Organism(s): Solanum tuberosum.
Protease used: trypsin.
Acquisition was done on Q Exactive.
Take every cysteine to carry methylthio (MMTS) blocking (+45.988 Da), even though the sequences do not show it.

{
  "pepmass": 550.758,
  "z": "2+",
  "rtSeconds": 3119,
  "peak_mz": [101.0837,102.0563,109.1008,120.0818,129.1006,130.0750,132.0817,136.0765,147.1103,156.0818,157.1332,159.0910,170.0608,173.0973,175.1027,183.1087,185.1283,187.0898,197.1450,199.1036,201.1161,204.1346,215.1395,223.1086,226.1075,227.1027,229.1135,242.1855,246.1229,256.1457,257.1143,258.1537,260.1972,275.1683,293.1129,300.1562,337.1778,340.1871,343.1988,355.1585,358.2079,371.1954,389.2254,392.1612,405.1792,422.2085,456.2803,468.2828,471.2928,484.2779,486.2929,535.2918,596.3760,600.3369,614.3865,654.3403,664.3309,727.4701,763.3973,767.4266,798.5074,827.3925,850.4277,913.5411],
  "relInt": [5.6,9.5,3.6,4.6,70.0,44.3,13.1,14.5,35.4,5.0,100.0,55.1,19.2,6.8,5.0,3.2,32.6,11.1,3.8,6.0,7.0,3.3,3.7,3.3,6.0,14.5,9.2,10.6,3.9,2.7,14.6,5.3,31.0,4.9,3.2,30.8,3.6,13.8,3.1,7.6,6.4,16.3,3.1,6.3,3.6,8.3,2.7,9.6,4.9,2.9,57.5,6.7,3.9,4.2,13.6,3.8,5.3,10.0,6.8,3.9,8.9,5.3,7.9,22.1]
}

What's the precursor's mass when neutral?
Computed: 1099.501 Da. Method: (m/z − 1.00728) × 2.

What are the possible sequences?
WSYELM[Oxidation]QK, probability 99%

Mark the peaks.
mz,ion
147.1103,y1
275.1683,y2
422.2085,y3
535.2918,y4
664.3309,y5
827.3925,y6
129.1006,y1-H2O
358.2079,y3-CH4SO
405.1792,y3-NH3
471.2928,y4-CH4SO
600.3369,y5-CH4SO
763.3973,y6-CH4SO
850.4277,y7-CH4SO
246.1229,a2
136.0765,immonium Y
159.0910,immonium W
Apparently also in the isolation window: ALDALKPELK, 2+, precursor 549.33. Ions: b2 185.1283, y2 260.1972, b3 300.1562, b5 484.2779, y4 486.2929, y5 614.3865, y6 727.4701, y7 798.5074